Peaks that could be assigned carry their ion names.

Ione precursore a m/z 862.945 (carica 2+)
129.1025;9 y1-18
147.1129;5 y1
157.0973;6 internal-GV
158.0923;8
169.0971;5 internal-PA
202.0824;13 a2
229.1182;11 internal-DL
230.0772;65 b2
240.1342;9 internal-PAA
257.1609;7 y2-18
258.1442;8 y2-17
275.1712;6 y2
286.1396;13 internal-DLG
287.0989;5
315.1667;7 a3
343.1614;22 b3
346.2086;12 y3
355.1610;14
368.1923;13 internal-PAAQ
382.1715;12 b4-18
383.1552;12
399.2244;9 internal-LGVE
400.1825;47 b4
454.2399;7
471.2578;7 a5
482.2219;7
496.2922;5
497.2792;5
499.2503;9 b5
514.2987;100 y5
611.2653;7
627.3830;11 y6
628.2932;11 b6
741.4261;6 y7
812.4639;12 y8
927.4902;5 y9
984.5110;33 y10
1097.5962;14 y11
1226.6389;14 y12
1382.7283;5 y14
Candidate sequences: {"(cam)-GDLGVEIGDANLPAAQK": "65%", "GD(cam)LGVEIGDANLPAAQK": "5%"}
Measured neutral mass: 1723.875 Da

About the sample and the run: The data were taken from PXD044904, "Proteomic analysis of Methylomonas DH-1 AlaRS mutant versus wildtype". The sample comes from Methylomonas sp. Recorded for this sample: strain: DH-1; material: cells; medium: nitrate mineral salts medium with 20% methane. Proteins were subjected to digestion with trypsin. The instrument was Q Exactive Plus, and the fragmentation method was HCD.